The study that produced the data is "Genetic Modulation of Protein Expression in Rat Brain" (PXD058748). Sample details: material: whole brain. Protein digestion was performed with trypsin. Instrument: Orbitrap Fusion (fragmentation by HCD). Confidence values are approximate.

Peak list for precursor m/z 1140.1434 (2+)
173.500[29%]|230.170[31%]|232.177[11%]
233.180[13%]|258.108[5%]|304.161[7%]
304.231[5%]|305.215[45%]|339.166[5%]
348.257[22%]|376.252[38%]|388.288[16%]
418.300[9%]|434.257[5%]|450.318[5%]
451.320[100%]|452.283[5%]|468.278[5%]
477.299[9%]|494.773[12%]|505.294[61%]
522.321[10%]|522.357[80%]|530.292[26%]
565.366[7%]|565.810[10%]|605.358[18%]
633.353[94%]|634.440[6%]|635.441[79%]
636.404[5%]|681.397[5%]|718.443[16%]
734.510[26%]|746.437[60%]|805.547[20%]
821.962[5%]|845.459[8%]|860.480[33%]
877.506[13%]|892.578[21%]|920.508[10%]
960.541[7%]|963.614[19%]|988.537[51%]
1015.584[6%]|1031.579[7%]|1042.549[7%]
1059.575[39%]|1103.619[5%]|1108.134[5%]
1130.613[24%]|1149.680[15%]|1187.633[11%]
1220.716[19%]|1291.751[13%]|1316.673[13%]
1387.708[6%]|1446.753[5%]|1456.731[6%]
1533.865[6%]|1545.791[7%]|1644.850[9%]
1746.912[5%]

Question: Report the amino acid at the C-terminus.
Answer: That is lysine (K).

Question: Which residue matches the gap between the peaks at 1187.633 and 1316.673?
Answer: The gap comes to 129.040. The residue that fits is glutamate (E), residue mass 129.043.

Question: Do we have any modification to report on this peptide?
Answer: Yes. Modification list: a TMTpro tag on the N-terminus and a TMTpro tag on K17.

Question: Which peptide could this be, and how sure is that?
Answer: [+304.2071]-AEQINQAAGEASAVLAK[+304.2071] (confident)

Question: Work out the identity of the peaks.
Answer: 258.108 [EQ internal] | 305.215 [cleaved tag] | 348.257 [a1] | 376.252 [b1] | 451.320 [y1] | 477.299 [a2] | 505.294 [b2] | 522.357 [y2] | 605.358 [a3] | 633.353 [b3] | 635.441 [y3] | 718.443 [a4] | 734.510 [y4] | 746.437 [b4] | 805.547 [y5] | 860.480 [b5] | 892.578 [y6] | 960.541 [a6] | 963.614 [y7] | 988.537 [b6] | 1031.579 [a7] | 1042.549 [b7-NH3] | 1059.575 [b7] | 1130.613 [b8] | 1149.680 [y9] | 1187.633 [b9] | 1220.716 [y10] | 1291.751 [y11] | 1316.673 [b10] | 1387.708 [b11] | 1456.731 [b12-H2O] | 1533.865 [y13] | 1545.791 [b13] | 1644.850 [b14]

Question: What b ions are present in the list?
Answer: b1, b2, b3, b4, b5, b6, b7, b8, b9, b10, b11, b13 and b14.

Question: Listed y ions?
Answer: y1, y2, y3, y4, y5, y6, y7, y9, y10, y11 and y13.